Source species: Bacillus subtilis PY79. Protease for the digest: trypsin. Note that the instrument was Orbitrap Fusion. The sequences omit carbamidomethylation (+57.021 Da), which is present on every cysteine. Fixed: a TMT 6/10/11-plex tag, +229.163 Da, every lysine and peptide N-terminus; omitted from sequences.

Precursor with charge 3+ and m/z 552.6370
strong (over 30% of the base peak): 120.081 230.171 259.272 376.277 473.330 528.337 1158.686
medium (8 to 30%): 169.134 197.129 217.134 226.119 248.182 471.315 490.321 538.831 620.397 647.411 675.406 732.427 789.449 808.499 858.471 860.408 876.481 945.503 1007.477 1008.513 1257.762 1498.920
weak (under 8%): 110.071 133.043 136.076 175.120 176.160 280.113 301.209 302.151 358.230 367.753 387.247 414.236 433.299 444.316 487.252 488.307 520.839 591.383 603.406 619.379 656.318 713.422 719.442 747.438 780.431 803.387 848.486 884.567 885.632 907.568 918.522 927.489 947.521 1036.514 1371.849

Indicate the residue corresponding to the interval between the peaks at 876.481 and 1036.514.
The spacing comes out at 160.033. That corresponds to cysteine (C) with carbamidomethylation, residue mass 160.031.

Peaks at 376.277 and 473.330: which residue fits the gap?
The gap comes to 97.053. The residue that fits is proline (P), residue mass 97.053.

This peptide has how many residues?
The peptide is 12 residues long.

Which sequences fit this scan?
AGIGFGGSCFPK, very high

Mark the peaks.
imm. F (120.081), imm. C(cam) (133.043), intact tag (230.171), b1 (301.209), b2 (358.230), y1 (376.277), b3 (471.315), y2 (473.330), b4 (528.337), y3 (620.397), a5 (647.411), b5 (675.406), b6 (732.427), y4 (780.431), b7 (789.449), a8 (848.486), b8-18 (858.471), b8 (876.481), a9 (1008.513), b9 (1036.514)